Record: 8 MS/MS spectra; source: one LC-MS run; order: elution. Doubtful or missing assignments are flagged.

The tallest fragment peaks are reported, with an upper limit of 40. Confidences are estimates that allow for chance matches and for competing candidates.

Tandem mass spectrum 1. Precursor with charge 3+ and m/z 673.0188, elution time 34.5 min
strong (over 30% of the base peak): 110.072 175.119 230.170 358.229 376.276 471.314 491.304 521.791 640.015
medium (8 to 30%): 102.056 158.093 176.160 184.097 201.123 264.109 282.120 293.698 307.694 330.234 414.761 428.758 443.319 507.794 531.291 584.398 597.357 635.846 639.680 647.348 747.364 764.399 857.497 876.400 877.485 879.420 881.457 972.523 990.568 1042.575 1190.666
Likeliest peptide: (tmt)-VRELEGEVESEQK(succ)R (high, 85%)
Observed mass: 2016.035 Da
Assignments:
175.119  y1+
531.291  y3+
747.364  y5+
876.400  y6+
307.694  b3++
428.758  b5++
1042.575  b7+
521.791  b7++
635.846  b9++
158.093  y1-NH3+
597.357  b3-NH3+
102.056  imm(E)
230.170  intact tag

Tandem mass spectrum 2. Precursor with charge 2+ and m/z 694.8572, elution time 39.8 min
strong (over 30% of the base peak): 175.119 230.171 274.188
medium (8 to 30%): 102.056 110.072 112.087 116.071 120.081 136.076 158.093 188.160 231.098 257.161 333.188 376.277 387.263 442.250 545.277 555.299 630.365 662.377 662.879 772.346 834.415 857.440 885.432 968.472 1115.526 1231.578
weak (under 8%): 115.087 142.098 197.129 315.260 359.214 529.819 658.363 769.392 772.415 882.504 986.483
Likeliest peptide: (tmt)-LDD(-h2o)C(cam)GLTEVR (low, 45%); (tmt)-LD(-h2o)DC(cam)GLTEVR (low, 45%)
Observed mass: 1387.700 Da
Assignments, assuming the first:
175.119  y1+
274.188  y2+
834.415  y7+
555.299  b3+
772.346  b5+
885.432  b6+
986.483  b7+
1115.526  b8+
158.093  y1-NH3+
257.161  y2-NH3+
968.472  b7-H2O+
315.260  a1+
857.440  a6+
231.098  int TE
102.056  imm(E)
112.087  imm(R-NH3)
230.171  intact tag

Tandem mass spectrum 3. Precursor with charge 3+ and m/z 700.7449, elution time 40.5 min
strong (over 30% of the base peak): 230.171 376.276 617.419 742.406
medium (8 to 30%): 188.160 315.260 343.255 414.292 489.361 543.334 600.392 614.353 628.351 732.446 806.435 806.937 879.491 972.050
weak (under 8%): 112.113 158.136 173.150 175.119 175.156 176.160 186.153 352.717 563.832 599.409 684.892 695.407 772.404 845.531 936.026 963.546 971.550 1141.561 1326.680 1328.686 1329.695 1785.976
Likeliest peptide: (tmt)-IAEK(tmt)D(-h2o)EEIDQLK(tmt) (moderate, 80%); (tmt)-IAEK(tmt)DE(-h2o)EIDQLK(tmt) (very low, 10%)
Observed mass: 2099.213 Da
Assignments, assuming the first:
376.276  y1+
489.361  y2+
617.419  y3+
732.446  y4+
845.531  y5+
879.491  y11++
343.255  b1+
414.292  b2+
543.334  b3+
563.832  b6++
628.351  b7++
684.892  b8++
742.406  b9++
806.435  b10++
599.409  y3-H2O+
600.392  y3-NH3+
315.260  a1+
230.171  intact tag
806.937  b10++ 13C

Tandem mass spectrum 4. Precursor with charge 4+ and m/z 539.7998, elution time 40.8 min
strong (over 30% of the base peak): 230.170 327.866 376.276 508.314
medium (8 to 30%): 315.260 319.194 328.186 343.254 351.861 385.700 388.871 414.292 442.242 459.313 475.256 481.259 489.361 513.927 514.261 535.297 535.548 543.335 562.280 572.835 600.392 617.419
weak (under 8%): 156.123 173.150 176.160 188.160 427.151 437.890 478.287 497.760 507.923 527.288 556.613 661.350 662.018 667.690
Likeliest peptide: (tmt)-IAEK(tmt)DEEIDQLK(tmt) with a calcium ion in place of two protons (+37.947 Da) (unlocalised) (high, 90%)
Observed mass: 2155.170 Da
Assignments:
376.276  y1+
489.361  y2+
617.419  y3+
385.700  y4++
442.242  y5++
343.254  b1+
414.292  b2+
543.335  b3+
508.314  b5++
572.835  b6++
600.392  y3-NH3+
497.760  y6-H2O++
562.280  y7-H2O++
315.260  a1+
535.297  prec-H2O++++
535.548  prec-NH3++++
230.170  intact tag

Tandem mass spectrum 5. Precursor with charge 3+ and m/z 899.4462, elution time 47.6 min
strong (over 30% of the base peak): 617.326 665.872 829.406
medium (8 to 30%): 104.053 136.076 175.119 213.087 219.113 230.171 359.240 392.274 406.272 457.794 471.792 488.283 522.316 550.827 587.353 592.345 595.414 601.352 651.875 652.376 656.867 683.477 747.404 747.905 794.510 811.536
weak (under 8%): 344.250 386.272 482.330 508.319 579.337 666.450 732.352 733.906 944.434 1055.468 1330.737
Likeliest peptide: (tmt)-RILAQMTGTEYMQDPDEEALR (very high, 99%)
Observed mass: 2695.317 Da
Assignments:
175.119  y1+
359.240  y3+
488.283  y4+
617.326  y5+
732.352  y6+
829.406  y7+
944.434  y8+
386.272  b1+
683.477  b4+
811.536  b5+
406.272  b5++
471.792  b6++
522.316  b7++
550.827  b8++
601.352  b9++
1330.737  b10+
665.872  b10++
747.404  b11++
1055.468  y9-NH3+
482.330  b2-NH3+
595.414  b3-NH3+
666.450  b4-NH3+
794.510  b5-NH3+
592.345  b9-H2O++
656.867  b10-H2O++
213.087  int DP
104.053  imm(M)
136.076  imm(Y)
230.171  intact tag
747.905  b11++ 13C

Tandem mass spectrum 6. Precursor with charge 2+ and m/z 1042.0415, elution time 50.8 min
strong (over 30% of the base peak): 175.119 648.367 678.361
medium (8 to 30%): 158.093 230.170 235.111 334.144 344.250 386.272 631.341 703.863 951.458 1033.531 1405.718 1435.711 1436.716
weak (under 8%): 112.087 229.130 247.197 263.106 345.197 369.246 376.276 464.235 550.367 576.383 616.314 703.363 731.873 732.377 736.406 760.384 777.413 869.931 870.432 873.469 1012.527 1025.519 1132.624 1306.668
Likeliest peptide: (tmt)-RFDEILEASDGIM(diox)VAR (high, 85%)
Observed mass: 2082.068 Da
Assignments:
175.119  y1+
678.361  y6+
951.458  y9+
1306.668  y12+
1435.711  y13+
386.272  b1+
648.367  b3+
777.413  b4+
1132.624  b7+
1405.718  b10+
703.363  b10++
731.873  b11++
869.931  b13++
158.093  y1-NH3+
229.130  y2-NH3+
631.341  b3-NH3+
760.384  b4-NH3+
873.469  b5-NH3+
1033.531  prec-NH3++
235.111  int M(diox)V-CO
263.106  int M(diox)V
334.144  int GIM(diox)
112.087  imm(R-NH3)
230.170  intact tag
703.863  b10++ 13C
732.377  b11++ 13C
870.432  b13++ 13C
1436.716  y13+ 13C

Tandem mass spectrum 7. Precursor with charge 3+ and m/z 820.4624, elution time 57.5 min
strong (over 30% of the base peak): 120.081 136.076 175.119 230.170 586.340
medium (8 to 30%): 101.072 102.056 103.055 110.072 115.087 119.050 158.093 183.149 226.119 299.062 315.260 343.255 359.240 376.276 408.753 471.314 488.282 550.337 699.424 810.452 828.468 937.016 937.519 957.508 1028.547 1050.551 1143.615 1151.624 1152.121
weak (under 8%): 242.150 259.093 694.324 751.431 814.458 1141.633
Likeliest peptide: (tmt)-LQDLEEALQQSK(tmt)EELAR as its M+1 isotope (very high, 99%)
Observed mass: 2458.365 Da (M+1 peak)
Assignments:
175.119  y1+
359.240  y3+
488.282  y4+
751.431  y11++
937.016  y14++
343.255  b1+
471.314  b2+
586.340  b3+
699.424  b4+
828.468  b5+
957.508  b6+
1028.547  b7+
1141.633  b8+
158.093  y1-NH3+
810.452  b5-H2O+
315.260  a1+
242.150  int LQ
259.093  int EE
101.072  imm(Q)
102.056  imm(E)
230.170  intact tag
937.519  y14++ 13C

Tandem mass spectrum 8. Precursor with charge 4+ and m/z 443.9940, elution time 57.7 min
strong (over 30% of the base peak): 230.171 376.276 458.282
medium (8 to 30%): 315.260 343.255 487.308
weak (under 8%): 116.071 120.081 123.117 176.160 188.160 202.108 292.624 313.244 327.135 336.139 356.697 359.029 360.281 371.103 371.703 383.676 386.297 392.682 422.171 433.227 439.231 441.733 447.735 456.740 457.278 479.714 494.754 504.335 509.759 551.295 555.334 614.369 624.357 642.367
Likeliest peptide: (tmt)-LDPSIFESLQK(tmt) + a calcium ion in place of two protons (+37.947 Da) (site open) (high, 90%)
Observed mass: 1771.947 Da
Assignments:
376.276  y1+
504.335  y2+
509.759  y6++
343.255  b1+
458.282  b2+
555.334  b3+
642.367  b4+
487.308  y2-NH3+
624.357  b4-H2O+
315.260  a1+
614.369  a4+
120.081  imm(F)
230.171  intact tag

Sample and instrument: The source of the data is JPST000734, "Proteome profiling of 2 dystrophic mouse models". organism=Mus musculus. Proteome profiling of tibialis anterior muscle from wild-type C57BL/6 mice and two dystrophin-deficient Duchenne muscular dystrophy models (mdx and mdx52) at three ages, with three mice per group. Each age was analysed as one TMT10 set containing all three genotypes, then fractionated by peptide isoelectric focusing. For digestion, trypsin was used. Acquisition: HCD on Q Exactive.